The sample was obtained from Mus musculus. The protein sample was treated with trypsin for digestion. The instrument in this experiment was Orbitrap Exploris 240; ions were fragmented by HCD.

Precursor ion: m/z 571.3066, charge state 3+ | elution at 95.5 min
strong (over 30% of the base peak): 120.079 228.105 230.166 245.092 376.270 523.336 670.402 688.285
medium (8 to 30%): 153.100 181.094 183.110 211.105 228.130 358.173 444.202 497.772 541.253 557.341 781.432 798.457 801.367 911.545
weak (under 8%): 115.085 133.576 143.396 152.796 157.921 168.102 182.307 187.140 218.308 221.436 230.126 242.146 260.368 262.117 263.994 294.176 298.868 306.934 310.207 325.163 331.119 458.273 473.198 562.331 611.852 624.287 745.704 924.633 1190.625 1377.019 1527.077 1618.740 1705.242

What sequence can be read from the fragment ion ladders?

Converting the precursor at m/z 571.3066 (3+) to neutral mass gives 1710.898 Da.

Stepping through the y ions from the C-terminus, beginning from water plus a proton (19.018):
y1 376.270: +357.252 = K(+229.16)
y2 523.336: +147.066 = F
y3 670.402: +147.066 = F
y4 798.457: +128.055 = Q
y5 911.545: +113.088 = L/I
From the final y ion to the whole peptide (MH+): 800.36 = an unassigned stretch

b series, N-terminal residue first, counted from a proton (1.007):
b2 228.130: +227.123 = possibly A + R, or L/I + N, or Q + V
b4 444.202: +216.072 = possibly D + T, or E + S
b5 541.253: +97.051 = P
b6 688.285: +147.032 = M(+15.99)
b7 801.367: +113.082 = L/I

That gives [227.123 Da][216.072 Da]PM[Oxidation]LLQFFK[TMT6plex]; these steps do not settle the rest. Mass does not tell L from I, so L stands for either.

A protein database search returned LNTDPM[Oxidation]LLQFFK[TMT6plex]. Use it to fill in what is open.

The gap of 227.123 is LN, calculated 227.127.
The gap of 216.072 is TD, calculated 216.075.
Total: 1710.922 Da calculated, 1710.898 Da from the precursor.

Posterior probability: 0.98
Fragment annotation: 120.08 = imm. F; 211.11 = b2-NH3; 228.13 = b2; 230.17 = intact tag; 242.15 = internal LQ; 245.09 = internal PM[Oxidation]; 331.12 = internal NTD; 358.17 = internal PM[Oxidation]L; 376.27 = y1; 444.20 = b4; 473.20 = internal DPM[Oxidation]L; 523.34 = y2; 541.25 = b5; 624.29 = b6-CH4SO; 670.40 = y3; 688.29 = b6; 781.43 = y4-NH3; 798.46 = y4; 801.37 = b7; 911.55 = y5